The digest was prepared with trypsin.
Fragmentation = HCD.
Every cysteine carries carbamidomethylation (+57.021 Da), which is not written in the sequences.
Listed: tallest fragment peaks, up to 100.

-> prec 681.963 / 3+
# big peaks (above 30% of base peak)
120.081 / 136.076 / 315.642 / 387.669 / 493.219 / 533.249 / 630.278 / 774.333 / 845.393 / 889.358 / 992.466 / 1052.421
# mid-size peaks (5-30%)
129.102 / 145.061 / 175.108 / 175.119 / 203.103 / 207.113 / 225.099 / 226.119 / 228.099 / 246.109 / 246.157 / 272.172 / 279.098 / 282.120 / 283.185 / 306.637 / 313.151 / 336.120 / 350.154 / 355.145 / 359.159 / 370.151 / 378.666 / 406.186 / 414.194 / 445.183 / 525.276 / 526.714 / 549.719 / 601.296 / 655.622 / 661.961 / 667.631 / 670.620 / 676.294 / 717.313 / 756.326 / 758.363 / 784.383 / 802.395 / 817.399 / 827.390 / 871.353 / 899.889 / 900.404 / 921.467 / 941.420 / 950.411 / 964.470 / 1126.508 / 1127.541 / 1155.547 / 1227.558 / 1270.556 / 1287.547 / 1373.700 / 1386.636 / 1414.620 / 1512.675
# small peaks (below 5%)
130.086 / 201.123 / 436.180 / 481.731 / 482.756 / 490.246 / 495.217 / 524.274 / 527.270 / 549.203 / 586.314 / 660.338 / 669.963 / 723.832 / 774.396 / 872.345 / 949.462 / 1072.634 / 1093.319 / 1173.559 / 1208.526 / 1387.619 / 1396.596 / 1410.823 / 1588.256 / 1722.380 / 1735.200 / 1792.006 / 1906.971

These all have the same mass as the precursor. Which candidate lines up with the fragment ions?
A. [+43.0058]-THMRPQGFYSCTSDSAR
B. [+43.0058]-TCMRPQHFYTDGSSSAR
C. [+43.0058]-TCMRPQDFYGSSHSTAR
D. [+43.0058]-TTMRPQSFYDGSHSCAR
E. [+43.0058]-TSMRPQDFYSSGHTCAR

It is D, [+43.0058]-TTMRPQSFYDGSHSCAR.

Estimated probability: 0.99
Identified fragments:
175.119 y1
246.157 y2
406.186 y3
493.219 y4
630.278 y5
315.642 y5 2+
717.313 y6
359.159 y6 2+
774.333 y7
387.669 y7 2+
889.358 y8
445.183 y8 2+
1052.421 y9
526.714 y9 2+
756.326 y13 2+
899.889 y15 2+
950.411 y16 2+
145.061 b1
246.109 b2
533.249 b4
758.363 b6
845.393 b7
992.466 b8
1270.556 b10
1414.620 b12
306.637 y5-H2O 2+
350.154 y6-H2O 2+
378.666 y7-H2O 2+
871.353 y8-H2O
436.180 y8-H2O 2+
941.420 y16-H2O 2+
228.099 b2-H2O
827.390 b7-H2O
414.194 b7-H2O 2+
1396.596 b12-H2O
817.399 a7
964.470 a8
676.294 precursor-NH3 3+
225.099 int(SH)
226.119 int(PQ)
279.098 int(YD)
282.120 int(GSH)
313.151 int(PQS)
336.120 int(YDG)
120.081 imm. F
136.076 imm. Y